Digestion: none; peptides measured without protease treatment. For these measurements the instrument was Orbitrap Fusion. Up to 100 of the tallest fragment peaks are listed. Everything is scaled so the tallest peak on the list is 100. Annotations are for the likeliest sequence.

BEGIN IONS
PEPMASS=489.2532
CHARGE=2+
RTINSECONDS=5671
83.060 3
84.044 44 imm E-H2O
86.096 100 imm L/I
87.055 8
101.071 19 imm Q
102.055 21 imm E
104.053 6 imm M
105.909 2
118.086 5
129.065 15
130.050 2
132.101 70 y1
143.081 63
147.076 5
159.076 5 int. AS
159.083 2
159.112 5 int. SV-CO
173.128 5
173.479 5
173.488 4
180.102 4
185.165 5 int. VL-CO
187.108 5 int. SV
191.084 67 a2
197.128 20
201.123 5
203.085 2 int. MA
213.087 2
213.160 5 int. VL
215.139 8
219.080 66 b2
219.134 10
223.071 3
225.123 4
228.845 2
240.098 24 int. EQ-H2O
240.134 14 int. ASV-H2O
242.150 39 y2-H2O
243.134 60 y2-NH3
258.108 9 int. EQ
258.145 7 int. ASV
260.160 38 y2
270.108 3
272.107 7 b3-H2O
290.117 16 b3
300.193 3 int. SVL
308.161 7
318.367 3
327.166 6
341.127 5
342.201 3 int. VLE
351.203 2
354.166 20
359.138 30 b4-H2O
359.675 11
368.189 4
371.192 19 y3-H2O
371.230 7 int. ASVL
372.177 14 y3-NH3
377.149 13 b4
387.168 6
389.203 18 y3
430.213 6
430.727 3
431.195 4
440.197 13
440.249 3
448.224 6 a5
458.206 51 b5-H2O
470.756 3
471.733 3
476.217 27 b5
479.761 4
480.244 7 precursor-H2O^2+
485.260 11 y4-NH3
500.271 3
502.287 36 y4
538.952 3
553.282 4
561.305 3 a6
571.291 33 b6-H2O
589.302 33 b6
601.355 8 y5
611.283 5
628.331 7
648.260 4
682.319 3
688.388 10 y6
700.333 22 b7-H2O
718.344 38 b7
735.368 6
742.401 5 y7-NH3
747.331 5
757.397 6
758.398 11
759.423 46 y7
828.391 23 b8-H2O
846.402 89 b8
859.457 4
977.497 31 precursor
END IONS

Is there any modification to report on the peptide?
No modifications to list.

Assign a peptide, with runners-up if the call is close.
- SMASVLEQL	99%

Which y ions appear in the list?
y1, y2, y3, y4, y5, y6 and y7.

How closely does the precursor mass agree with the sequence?
The theoretical m/z is 489.2522, which gives an error of +2.0 ppm.